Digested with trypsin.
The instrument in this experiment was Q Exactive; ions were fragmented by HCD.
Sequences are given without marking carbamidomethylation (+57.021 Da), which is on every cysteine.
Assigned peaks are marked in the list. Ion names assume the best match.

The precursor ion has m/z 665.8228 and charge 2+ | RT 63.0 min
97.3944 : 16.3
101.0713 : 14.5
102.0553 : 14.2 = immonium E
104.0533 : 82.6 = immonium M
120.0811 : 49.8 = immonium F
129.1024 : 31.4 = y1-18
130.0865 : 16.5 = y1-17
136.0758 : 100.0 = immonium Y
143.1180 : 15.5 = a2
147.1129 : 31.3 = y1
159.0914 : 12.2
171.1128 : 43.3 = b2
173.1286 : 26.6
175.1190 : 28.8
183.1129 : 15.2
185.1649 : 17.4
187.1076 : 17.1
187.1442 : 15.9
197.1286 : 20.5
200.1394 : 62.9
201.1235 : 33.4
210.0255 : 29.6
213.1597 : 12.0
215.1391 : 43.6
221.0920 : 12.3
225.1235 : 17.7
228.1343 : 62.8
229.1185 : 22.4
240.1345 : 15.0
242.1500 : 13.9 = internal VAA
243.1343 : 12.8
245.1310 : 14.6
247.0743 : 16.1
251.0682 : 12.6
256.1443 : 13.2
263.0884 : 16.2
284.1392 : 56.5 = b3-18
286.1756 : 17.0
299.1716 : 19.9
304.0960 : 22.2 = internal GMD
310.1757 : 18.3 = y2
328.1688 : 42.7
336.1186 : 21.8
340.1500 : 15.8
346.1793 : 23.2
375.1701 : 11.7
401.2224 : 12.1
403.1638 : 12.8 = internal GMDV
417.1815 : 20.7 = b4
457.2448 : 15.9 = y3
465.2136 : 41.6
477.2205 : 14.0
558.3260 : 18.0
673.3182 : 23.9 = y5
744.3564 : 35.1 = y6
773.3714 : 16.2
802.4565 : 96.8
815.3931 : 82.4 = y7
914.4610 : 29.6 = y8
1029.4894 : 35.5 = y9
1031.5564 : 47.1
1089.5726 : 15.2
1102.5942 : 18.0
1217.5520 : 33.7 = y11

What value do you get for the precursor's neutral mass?
First m/z − 1.00728, then × 2: 1329.631 Da.

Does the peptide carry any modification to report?
No reportable modification.

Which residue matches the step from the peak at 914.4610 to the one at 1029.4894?
The distance between the peaks is 115.0284, which fits the residue mass of aspartate (D), 115.0269.

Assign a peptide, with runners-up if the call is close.
IGMDVAASEFYK
Reliability: confident
Not ruled out: none

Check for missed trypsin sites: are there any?
It has none.